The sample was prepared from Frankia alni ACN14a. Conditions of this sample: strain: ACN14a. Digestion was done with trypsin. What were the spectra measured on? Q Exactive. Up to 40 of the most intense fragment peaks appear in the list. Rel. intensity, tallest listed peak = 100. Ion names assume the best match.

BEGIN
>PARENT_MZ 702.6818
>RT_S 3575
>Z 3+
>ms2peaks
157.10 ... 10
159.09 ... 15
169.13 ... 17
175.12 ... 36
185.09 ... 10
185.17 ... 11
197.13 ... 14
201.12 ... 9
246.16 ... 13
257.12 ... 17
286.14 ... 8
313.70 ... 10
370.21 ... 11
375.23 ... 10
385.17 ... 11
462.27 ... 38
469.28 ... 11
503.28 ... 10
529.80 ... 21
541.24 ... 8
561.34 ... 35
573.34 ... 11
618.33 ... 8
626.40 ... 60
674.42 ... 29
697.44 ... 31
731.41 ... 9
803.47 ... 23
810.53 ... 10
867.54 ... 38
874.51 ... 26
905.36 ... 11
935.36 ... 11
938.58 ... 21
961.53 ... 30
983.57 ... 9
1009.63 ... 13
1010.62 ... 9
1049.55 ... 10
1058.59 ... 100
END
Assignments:
y1: 175.12
y3: 375.23
y4: 462.27
y5: 561.34
y6: 674.42
y7: 803.47
y8: 874.51
y9: 961.53
y10: 1058.59
y10++: 529.80
b8: 935.36
a3: 286.14
internal SP-CO: 157.10
internal PV-CO: 169.13
internal SP: 185.09
internal PV: 197.13
internal SL: 201.12
internal PSAE: 385.17
Proposed peptide: ESPVIENLLPSAELVSSLR + an iron(III) ion in place of three protons (+52.911 Da) (site open)
Posterior probability: 90%
Lower-ranked matches: n/a
Taxon: Frankia alni